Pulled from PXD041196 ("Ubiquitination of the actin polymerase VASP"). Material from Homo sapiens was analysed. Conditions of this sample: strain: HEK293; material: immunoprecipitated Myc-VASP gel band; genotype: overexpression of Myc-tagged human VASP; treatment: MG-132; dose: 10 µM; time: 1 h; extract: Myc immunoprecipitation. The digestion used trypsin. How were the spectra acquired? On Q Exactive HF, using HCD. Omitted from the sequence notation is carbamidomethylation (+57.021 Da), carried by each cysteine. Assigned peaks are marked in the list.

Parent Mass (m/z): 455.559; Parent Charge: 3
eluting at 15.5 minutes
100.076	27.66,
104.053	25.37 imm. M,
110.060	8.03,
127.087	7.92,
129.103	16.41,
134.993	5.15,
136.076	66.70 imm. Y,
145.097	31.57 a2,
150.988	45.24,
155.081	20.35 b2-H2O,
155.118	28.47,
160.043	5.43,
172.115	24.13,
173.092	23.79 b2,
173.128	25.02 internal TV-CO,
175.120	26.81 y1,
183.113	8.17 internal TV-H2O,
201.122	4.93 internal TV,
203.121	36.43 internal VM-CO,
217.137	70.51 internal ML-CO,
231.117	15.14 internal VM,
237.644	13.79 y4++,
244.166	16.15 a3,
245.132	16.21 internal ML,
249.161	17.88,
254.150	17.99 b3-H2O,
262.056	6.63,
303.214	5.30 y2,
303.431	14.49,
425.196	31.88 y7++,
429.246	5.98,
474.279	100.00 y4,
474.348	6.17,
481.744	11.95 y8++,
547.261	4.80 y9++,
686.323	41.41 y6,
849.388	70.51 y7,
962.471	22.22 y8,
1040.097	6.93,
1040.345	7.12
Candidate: ATVMLYD[Dehydrated]DGNKR
Confidence: 0.45
Other contenders: ATVMLYDD[Dehydrated]GNKR, 0.45
These differ only in where the modification sits.
Neutral mass: 1363.655 Da